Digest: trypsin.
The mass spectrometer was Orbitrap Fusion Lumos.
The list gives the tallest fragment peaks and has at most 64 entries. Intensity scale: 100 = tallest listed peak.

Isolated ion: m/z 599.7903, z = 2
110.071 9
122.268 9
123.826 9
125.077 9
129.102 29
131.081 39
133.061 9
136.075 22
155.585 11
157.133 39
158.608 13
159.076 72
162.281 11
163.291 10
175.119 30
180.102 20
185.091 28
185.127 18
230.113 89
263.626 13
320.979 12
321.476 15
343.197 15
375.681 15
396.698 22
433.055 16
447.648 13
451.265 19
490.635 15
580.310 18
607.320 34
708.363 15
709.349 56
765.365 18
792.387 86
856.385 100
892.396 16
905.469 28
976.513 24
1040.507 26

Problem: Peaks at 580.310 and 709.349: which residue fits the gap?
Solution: The step is 129.039; glutamate (E) has residue mass 129.043 and matches it.

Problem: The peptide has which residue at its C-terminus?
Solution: R, that is, arginine.

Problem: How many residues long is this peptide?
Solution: 10 amino acid residues.

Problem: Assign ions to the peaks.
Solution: y1 (175.12) | y3 (451.27) | y4 (580.31) | y5 (709.35) | y6 (856.39) | y8 (1040.51) | b2 (159.08) | b3 (230.11) | b4 (343.20) | y6-CH4SO (792.39) | y7-CH4SO (905.47) | y8-CH4SO (976.51) | a2 (131.08) | int. AI-CO (157.13) | int. AI (185.13) | imm(Y) (136.08)

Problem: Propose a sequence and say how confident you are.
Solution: SAAIM[Oxidation]EEYIR [almost certain, 99%]

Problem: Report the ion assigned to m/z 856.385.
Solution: The m/z 856.385 peak is y6, meaning the last 6 residues (MEEYIR), charge 1+.

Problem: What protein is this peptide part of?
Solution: Chorismate synthase (aroC, A5FB38), residues 186 to 195.